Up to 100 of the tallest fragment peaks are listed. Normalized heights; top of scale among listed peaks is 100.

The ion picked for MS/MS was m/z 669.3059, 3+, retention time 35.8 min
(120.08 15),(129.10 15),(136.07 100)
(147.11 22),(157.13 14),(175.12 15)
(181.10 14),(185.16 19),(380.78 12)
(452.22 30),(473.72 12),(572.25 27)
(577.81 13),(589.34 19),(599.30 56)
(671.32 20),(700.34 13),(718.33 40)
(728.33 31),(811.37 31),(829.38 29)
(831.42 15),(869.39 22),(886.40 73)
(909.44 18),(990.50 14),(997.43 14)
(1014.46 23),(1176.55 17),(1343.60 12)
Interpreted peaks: y1 = 175.12 | y3 = 452.22 | y4 = 599.30 | y7 = 886.40 | y8 = 1014.46 | b5 = 572.25 | b6 = 671.32 | b7 = 728.33 | b8 = 829.38 | y7-NH3 = 869.39 | y8-NH3 = 997.43 | b8-H2O = 811.37 | a2 = 185.16 | a7 = 700.34 | Imm-F = 120.08 | Imm-Y = 136.07
Possible identities:
1) VLAHC(triox)VGTYQGTEFYNR 85%
2) anything else 15%
Calculated monoisotopic mass: 2004.9000 Da | Precursor error: -2.0 ppm | Backbone bonds with an ion: 9 of 16 | Species: Caenorhabditis elegans | Order not shown by the fragments: V1-C5, G11-E13, Y15-N16

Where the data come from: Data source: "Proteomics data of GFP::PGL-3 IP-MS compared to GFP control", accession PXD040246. Taxon: Caenorhabditis elegans. Sample details: material: embryos; treatment: heat stress (26 °C); extract: GFP-Trap immunoprecipitation. Digestion of the proteins employed trypsin. The fragmentation method was HCD, and the measurements were made on Orbitrap Exploris 480.